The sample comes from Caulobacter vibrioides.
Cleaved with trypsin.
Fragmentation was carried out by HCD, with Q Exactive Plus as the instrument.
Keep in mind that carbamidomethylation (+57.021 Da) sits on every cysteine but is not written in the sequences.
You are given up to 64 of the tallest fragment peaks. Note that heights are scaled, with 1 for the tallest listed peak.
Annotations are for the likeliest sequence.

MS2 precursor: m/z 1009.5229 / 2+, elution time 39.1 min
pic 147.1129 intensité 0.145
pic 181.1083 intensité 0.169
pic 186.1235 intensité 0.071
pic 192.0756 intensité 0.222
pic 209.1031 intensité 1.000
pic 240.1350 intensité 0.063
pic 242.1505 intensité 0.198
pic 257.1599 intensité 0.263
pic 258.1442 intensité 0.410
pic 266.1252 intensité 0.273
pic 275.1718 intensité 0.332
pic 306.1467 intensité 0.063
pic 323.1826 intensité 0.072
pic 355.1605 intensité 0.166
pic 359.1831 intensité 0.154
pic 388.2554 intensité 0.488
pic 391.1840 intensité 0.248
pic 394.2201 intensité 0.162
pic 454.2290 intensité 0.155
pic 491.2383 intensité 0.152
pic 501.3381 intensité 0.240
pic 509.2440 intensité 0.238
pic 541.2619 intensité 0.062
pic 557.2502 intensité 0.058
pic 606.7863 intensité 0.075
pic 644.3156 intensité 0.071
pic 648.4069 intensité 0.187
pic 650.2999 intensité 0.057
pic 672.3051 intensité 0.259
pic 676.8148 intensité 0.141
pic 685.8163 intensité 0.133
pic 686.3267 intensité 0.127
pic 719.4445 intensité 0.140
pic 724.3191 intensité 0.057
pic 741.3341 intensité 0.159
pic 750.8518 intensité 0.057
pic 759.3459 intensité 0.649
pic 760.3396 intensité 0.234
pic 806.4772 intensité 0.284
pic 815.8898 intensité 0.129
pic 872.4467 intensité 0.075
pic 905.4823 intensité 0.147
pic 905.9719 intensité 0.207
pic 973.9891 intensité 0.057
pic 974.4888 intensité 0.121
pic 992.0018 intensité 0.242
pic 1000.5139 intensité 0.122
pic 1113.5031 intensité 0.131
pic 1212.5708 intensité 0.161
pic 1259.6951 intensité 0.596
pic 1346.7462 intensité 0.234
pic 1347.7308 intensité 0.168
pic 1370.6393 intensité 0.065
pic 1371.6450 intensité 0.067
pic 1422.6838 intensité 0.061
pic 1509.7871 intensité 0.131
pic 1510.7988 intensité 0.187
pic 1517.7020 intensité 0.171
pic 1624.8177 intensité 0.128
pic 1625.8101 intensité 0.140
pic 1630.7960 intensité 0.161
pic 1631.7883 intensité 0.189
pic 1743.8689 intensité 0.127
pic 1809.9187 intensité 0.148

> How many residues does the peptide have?
Length: 18 residues.

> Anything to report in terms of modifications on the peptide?
The answer is no.

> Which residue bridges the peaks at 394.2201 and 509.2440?
With a residue mass of 115.0269, aspartate (D) matches the gap of 115.0239.

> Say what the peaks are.
147.11 is y1 +K, 275.17 is y2 +Q, 388.26 is y3 +L, 501.34 is y4 +I, 648.41 is y5 +F, 719.44 is y6 +A, 806.48 is y7 +S, 1259.70 is y11, 1346.75 is y12 +S, 1509.79 is y13 +Y, 1624.82 is y14 +D, 1809.92 is y16 +GK, 905.48 is y16++, 973.99 is y17++ +H, 209.10 is b2 +AH, 266.13 is b3 +G, 394.22 is b4 +K, 509.24 is b5 +D, 672.31 is b6 +Y, 759.35 is b7 +S, 1113.50 is b10 +PQE, 557.25 is b10++, 1212.57 is b11 +V, 606.79 is b11++, 650.30 is b12++ +S, 1370.64 is b13 +A, 685.82 is b13++, 1517.70 is b14 +F, 1630.80 is b15 +I, 815.89 is b15++, 1743.87 is b16 +L, 872.45 is b16++, 257.16 is y2-H2O, 258.14 is y2-NH3, 491.24 is b5-H2O, 741.33 is b7-H2O, 676.81 is b13-H2O++, 750.85 is b14-NH3++, 181.11 is a2, 644.32 is a6, 1000.51 is parent-H2O++, 186.12 is internal GK, 242.15 is internal LQ, 306.15 is internal SAF, 323.18 is internal HGK, 355.16 is internal PQE, 454.23 is internal PQEV, 541.26 is internal PQEVS, 974.49 is y17++ M+1, 1371.65 is b13 M+1, 1510.80 is y13 M+1, 1625.81 is y14 M+1, 1631.79 is b15 M+1

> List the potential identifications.
AHGKDYSPQEVSAFILQK 0.99

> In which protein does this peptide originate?
Chaperone protein DnaK (dnaK, P20442), residues 105 to 122.